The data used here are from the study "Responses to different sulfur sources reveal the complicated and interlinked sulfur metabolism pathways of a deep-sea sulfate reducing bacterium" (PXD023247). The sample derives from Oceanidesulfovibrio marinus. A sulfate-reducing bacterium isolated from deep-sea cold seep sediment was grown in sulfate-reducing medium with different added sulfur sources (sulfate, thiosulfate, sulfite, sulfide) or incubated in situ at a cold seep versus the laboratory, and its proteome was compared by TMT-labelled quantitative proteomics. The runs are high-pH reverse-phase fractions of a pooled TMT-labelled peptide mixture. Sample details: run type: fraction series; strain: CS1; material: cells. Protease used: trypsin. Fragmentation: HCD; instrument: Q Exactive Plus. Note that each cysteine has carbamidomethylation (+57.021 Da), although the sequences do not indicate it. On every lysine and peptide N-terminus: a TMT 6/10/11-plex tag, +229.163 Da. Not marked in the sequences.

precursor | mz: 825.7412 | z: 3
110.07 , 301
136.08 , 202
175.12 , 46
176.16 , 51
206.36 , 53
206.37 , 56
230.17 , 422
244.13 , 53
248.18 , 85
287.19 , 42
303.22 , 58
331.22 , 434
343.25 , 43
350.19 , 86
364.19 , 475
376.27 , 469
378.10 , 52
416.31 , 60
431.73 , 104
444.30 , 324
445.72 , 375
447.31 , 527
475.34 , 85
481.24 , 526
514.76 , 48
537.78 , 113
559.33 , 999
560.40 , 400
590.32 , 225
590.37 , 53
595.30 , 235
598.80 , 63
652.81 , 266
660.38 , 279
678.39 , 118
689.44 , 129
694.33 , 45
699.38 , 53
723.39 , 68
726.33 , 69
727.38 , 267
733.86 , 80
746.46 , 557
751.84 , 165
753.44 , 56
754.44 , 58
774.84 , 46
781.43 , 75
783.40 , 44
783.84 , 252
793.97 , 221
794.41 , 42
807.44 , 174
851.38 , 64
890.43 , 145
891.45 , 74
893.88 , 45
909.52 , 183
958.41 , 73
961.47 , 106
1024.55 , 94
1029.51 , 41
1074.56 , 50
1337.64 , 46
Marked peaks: 110.07 = H immonium, 136.08 = Y immonium, 230.17 = cleaved tag, 364.19 = b4^2, 376.27 = y1, 378.10 = int. DDM(+15.99), 445.72 = b5^2, 447.31 = y2, 481.24 = b6^2, 537.78 = b7^2, 560.40 = y3, 590.32 = b3, 595.30 = b8^2, 652.81 = b9^2, 689.44 = y4, 699.38 = a4, 726.33 = b10^2, 727.38 = b4, 746.46 = y5, 774.84 = b11-H2O^2, 783.84 = b11^2, 890.43 = b5, 893.88 = b13^2, 909.52 = y6, 958.41 = b14^2, 961.47 = b6, 1024.55 = y7, 1074.56 = b7, 1337.64 = y10-CH4SO
First choice: MTQHYALDDM(+15.99)DYGELAK - 98%
PTMs: oxidation on M10
Chemical formula: C102[13C]8H169N23[15N]2O35S2
Mass error: +6.2 ppm
Matched intensity: 61%
Bond coverage: 14 of 16
Protein match: Bacterioferritin (DQK91_16975, A0A6P1ZEG7)
Protein positions: 29-45
Protein's organism: Oceanidesulfovibrio marinus
Peptide ends: one end was not made by the enzyme
Residues whose order the peaks leave open: M1-Q3